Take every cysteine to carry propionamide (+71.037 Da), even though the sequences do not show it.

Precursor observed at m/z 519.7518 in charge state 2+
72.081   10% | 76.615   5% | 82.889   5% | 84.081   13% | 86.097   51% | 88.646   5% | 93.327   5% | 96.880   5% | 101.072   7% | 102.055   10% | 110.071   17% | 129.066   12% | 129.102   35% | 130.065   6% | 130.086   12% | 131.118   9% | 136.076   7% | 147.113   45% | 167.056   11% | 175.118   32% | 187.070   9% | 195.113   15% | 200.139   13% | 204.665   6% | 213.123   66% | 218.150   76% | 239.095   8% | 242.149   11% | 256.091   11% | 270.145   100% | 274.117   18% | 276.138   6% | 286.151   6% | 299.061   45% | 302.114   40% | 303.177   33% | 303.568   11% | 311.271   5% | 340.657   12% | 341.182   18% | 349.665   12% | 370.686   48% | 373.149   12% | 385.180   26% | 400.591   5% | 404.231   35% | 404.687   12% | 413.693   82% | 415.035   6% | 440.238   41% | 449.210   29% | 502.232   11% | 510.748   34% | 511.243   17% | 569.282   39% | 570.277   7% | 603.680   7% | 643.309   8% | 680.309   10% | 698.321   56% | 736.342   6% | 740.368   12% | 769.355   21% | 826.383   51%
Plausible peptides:
- (+27.99)-LAGAEEHQR 90%
PTMs: formylation on the N-terminus | Molecular formula: C42H67N15O16 | Precursor error: +0.0 ppm | Intensity explained: 59% | Bond coverage: 8 of 8 | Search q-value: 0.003 | Protein's organism: Bos taurus | Observed mass: 1037.489 Da
Annotation:
L/I immonium	86.097
Q immonium	101.072
E immonium	102.055
H immonium	110.071
int(AG)	129.066
y1+	175.118
b2-H2O+	195.113
b2+	213.123
a3+	242.149
b3+	270.145
y4-H2O++	276.138
y2-NH3+	286.151
y2+	303.177
y5-H2O++	340.657
b4+	341.182
y5++	349.665
y6++	385.180
y7-H2O++	404.687
y7++	413.693
y3+	440.238
y8++	449.210
p-H2O++	510.748
p-NH3++	511.243
y4+	569.282
y5-H2O+	680.309
y5+	698.321
y6+	769.355
y7+	826.383

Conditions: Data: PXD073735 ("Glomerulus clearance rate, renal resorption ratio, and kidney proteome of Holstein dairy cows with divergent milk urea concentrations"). Species sampled: Bos taurus. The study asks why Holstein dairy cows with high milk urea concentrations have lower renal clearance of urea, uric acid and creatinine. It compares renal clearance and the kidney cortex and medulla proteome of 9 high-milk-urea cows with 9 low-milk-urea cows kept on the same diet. Conditions of this sample: strain: German Holstein; material: kidney cortex and medulla; medium: total mixed ration, 15% crude protein. The peptides result from digestion with trypsin. MS instrument: Q Exactive HF.